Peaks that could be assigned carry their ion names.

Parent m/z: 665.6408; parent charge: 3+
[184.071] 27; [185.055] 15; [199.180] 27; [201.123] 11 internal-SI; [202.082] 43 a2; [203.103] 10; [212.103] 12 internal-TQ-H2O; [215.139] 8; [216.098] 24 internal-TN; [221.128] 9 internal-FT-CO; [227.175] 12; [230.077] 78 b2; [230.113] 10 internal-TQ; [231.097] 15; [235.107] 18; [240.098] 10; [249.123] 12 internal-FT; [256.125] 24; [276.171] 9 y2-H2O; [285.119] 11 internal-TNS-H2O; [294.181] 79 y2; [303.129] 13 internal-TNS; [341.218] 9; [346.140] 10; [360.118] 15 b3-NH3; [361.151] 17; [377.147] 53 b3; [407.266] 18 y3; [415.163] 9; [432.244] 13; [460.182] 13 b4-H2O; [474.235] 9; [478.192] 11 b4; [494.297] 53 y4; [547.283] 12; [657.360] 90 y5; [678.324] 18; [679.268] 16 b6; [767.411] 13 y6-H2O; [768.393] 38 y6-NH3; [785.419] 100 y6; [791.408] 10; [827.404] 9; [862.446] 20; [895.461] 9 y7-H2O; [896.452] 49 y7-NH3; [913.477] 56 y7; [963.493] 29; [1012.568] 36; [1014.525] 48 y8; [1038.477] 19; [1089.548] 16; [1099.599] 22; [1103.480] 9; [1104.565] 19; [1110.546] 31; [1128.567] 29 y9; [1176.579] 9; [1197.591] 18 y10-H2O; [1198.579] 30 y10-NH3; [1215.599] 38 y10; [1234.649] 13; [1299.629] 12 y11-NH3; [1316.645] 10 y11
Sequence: NDFTNSTSNTQQYSIFK, 99%
Molecular formula: C86H127N23O32
Mass error: -0.6 ppm
Matched intensity: 67%
Source protein: Protein PSP2 (PSP2, P50109)
Protein positions: 503-519
Measured neutral mass: 1993.901 Da
Residues whose order the peaks leave open: N1-D2, N5-S6, F16-K17

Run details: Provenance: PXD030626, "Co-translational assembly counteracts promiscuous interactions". The sample comes from Saccharomyces cerevisiae. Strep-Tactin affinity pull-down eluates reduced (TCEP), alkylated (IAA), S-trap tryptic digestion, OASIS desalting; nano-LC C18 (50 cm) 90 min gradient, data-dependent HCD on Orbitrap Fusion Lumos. Conditions of this sample: material: affinity pull-down eluate. Enzyme used for proteolysis: trypsin. Tandem mass spectra were obtained on Orbitrap Fusion Lumos. Fragments with a clear isotope pattern were recalculated as singly charged ions.